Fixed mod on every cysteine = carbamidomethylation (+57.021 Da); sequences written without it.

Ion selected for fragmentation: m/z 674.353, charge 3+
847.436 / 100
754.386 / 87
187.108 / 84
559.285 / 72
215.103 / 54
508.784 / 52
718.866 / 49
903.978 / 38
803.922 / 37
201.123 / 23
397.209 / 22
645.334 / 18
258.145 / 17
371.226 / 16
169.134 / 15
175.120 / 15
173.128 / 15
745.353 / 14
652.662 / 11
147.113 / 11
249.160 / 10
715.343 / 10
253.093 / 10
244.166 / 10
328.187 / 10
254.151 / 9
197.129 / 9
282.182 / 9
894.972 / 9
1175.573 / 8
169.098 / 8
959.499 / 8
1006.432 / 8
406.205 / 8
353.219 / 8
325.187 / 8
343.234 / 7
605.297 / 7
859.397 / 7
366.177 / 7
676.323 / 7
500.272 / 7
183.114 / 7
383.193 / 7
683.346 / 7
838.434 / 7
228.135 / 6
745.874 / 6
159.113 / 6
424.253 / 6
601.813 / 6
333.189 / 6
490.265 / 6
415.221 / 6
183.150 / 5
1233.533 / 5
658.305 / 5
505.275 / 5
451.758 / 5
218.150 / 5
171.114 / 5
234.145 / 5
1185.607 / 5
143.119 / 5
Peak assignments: 143.119 = internal VA-CO, 171.114 = internal VA, 173.128 = internal LS-CO, 175.120 = y1, 183.114 = internal LS-H2O, 187.108 = a2, 201.123 = internal LS, 215.103 = b2, 258.145 = internal SVA, 328.187 = b3, 397.209 = b4-H2O, 406.205 = y4, 415.221 = b4, 451.758 = y8(2+), 500.272 = y9-NH3(2+), 505.275 = y5, 508.784 = y9(2+), 601.813 = y11(2+), 645.334 = y12(2+), 718.866 = y13(2+), 745.874 = y14-NH3(2+), 754.386 = y14(2+), 803.922 = y15(2+), 838.434 = y16-H2O(2+), 847.436 = y16(2+), 894.972 = y17-H2O(2+), 903.978 = y17(2+), 1185.607 = y11-NH3
Top hit: DVLSVAFSADNRQIVSGSR - 99%
PTMs: none; Molecular formula: C85H141N27O30; Theoretical neutral mass: 2020.0338 Da; Intensity explained: 66%; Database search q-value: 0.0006; Species: Caenorhabditis elegans; Measured neutral mass: 2020.037 Da; Order not shown by the fragments: D1-V2, A9-D10, R12-I14, S16-S18

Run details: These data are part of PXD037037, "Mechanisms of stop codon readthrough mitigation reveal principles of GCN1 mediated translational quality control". Organisms in this study: Caenorhabditis elegans and Homo sapiens. The sample was digested using trypsin. The fragmentation method was HCD, and the measurements were made on Q Exactive HF.